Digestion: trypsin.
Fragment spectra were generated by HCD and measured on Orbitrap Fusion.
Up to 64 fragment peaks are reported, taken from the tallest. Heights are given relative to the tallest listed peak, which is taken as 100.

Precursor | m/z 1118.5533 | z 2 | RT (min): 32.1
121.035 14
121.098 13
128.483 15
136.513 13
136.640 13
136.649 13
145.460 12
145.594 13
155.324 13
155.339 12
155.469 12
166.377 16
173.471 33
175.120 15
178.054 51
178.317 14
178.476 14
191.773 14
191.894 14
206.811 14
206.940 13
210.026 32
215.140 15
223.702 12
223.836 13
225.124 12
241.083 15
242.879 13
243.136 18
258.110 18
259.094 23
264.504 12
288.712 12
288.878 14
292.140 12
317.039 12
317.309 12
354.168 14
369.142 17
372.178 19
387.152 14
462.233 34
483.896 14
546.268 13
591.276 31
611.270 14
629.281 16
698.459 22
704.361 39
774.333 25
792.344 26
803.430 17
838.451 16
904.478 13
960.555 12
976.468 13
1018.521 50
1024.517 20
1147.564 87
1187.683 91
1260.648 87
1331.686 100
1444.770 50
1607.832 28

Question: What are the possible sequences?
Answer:
  ELEEQYLALENTVLETGER - 0.99

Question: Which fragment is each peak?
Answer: 175.120 (y_1); 215.140 (a_2); 225.124 (b_2-H2O); 241.083 (int. EE-H2O); 243.136 (b_2); 258.110 (int. EQ); 259.094 (int. EE); 354.168 (b_3-H2O); 369.142 (int. EEQ-H2O); 372.178 (b_3); 387.152 (int. EEQ); 462.233 (y_4); 591.276 (y_5); 611.270 (b_5-H2O); 629.281 (b_5); 704.361 (y_6); 774.333 (b_6-H2O); 792.344 (b_6); 803.430 (y_7); 904.478 (y_8); 976.468 (b_8); 1018.521 (y_9); 1147.564 (y_10); 1260.648 (y_11); 1331.686 (y_12); 1444.770 (y_13); 1607.832 (y_14)